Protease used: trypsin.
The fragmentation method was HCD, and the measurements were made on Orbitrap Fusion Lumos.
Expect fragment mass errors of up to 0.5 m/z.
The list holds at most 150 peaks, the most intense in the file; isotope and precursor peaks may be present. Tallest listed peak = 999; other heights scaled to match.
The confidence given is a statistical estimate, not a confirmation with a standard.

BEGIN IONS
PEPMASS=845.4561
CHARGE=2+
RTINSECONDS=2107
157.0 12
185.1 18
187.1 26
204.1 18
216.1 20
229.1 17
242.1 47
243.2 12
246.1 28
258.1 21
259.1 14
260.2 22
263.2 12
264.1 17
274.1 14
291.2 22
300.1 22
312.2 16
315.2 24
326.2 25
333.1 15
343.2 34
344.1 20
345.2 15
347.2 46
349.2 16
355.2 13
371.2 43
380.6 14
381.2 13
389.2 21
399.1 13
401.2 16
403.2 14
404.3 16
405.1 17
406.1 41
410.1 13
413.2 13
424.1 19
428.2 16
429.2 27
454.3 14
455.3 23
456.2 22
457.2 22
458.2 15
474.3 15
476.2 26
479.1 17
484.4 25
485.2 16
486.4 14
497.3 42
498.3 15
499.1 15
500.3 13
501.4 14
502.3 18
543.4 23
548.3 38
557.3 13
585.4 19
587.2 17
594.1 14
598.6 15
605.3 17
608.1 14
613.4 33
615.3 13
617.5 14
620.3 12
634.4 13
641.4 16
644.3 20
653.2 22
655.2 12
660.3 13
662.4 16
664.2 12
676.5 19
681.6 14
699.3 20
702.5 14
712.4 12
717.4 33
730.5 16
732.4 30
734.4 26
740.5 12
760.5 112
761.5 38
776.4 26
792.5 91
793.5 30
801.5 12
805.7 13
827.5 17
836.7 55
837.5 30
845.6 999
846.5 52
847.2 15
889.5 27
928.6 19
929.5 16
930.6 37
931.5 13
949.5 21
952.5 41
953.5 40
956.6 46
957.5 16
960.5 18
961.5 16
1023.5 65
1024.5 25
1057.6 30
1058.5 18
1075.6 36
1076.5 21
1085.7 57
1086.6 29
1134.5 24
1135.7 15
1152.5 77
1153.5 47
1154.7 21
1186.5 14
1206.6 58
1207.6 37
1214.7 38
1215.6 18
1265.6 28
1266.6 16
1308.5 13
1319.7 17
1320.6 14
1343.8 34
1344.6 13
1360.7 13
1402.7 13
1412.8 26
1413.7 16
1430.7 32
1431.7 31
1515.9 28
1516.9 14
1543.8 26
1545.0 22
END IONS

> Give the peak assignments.
260.2,y2
347.2,y3
371.2,a3
381.2,b3-H2O
476.2,y4
500.3,b4
585.4,a5
605.3,y5
613.4,b5
717.4,y6-NH3
734.4,y6
760.5,b6
761.5,b6 M+1
836.7,parent-H2O^2+
930.6,y8
931.5,y8 M+1
956.6,b8
957.5,b8 M+1
1085.7,b9
1086.6,b9 M+1
1214.7,b10
1215.6,b10 M+1
1343.8,b11
1344.6,b11 M+1
1412.8,b12-H2O
1430.7,b12
1431.7,b12 M+1
1543.8,b13
1545.0,b13 M+1

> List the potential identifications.
1) RIETLFPVEEESLK [0.98]

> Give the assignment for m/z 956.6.
Peak m/z 956.6 -> b8: the first 8 residues (RIETLFPV), charge 1+.